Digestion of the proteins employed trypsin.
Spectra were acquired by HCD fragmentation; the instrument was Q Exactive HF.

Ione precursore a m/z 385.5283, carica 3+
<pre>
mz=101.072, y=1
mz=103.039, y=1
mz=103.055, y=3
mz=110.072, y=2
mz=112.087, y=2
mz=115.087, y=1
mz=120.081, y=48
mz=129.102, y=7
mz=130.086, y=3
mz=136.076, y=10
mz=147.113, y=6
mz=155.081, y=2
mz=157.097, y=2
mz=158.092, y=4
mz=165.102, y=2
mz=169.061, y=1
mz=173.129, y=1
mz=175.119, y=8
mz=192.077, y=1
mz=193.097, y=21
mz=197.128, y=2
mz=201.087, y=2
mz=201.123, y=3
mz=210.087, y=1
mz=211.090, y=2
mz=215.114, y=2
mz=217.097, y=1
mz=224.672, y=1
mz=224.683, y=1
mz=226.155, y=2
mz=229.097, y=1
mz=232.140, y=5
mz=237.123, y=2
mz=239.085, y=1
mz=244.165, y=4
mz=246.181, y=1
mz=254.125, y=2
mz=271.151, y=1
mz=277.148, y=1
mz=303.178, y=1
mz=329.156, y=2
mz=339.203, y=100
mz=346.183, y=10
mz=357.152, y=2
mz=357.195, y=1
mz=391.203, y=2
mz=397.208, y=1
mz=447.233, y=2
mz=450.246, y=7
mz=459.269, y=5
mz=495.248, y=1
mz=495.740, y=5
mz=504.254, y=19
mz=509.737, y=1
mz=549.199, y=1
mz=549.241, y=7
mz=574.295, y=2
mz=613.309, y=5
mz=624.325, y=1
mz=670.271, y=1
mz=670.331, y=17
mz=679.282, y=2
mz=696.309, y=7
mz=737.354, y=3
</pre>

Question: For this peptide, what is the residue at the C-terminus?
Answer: Arginine, written R.

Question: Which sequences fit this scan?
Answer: FNRYDLNGR (confident, 99%)

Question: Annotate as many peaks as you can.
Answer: 120.08 [imm. F] | 504.25 [y8++] | 346.18 [y3] | 136.08 [imm. Y] | 175.12 [y1] | 549.24 [internal NRYD] | 696.31 [b5] | 495.74 [y8-NH3++] | 459.27 [y4] | 232.14 [y2] | 158.09 [y1-NH3] | 737.35 [y6] | 329.16 [y3-NH3] | 679.28 [b5-NH3] | 574.30 [y5] | 215.11 [y2-NH3] | 447.23 [y7++] | 112.09 [imm. R-NH3] | 495.25 [y8-H2O++]

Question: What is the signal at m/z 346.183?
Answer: Ion: y3. m/z: 346.183. Corresponds to the last 3 residues (NGR), charge 1+.